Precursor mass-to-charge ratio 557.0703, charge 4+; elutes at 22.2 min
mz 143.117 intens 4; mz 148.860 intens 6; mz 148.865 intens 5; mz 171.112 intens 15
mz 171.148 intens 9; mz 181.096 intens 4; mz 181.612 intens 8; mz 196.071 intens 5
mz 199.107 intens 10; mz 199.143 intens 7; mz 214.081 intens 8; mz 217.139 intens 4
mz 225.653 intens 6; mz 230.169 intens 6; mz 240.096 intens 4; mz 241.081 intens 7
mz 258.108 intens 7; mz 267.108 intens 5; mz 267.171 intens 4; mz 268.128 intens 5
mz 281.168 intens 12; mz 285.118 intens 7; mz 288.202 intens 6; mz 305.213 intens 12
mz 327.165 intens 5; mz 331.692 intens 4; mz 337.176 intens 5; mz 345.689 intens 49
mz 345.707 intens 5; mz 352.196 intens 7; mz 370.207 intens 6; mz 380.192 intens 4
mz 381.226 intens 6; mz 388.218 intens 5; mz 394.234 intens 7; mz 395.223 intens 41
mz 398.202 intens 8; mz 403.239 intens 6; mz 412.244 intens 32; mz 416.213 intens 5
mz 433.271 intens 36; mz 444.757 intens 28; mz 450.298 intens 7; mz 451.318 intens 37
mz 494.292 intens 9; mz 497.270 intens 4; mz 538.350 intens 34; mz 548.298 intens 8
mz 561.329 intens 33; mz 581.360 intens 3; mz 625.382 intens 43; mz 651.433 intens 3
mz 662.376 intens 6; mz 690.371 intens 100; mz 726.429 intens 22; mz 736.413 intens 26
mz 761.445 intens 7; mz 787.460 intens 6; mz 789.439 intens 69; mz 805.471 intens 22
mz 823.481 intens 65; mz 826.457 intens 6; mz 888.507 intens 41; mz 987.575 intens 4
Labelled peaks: 451.318 = y1 +K(+304.21) | 538.350 = y2 +S | 625.382 = y3 +S | 726.429 = y4 +T | 823.481 = y5 +P | 412.244 = y5^2+ | 433.271 = b1 +(+304.21)-Q | 561.329 = b2 +Q | 690.371 = b3 +E | 789.439 = b4 +V | 888.507 = b5 +V | 987.575 = b6 +V | 805.471 = y5-H2O | 403.239 = y5-H2O^2+ | 662.376 = a3 | 761.445 = a4 | 143.117 = int(VA-CO) | 171.112 = int(VA) | 171.148 = int(VV-CO) | 181.096 = int(PT-H2O) | 199.107 = int(PT) | 199.143 = int(VV) | 240.096 = int(QE-H2O) | 258.108 = int(QE) | 305.213 = intact tag
Ranked matches: {"(+304.21)-QQEVVVAGSSLPTSSK(+304.21)": "99%"}
Molecular formula: C84[13C]14H167N21[15N]4O32
Error: -1.8 ppm
Bonds covered: 11 of 15
From protein: Golgi resident protein GCP60 (ACBD3, Q9H3P7)
Position in protein: 307-322

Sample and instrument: Sampled organism(s): Homo sapiens. Conditions of this sample: material: Merkel cell carcinoma cells. The peptides result from digestion with trypsin. For these measurements the instrument was Orbitrap Eclipse and fragmentation was done by HCD.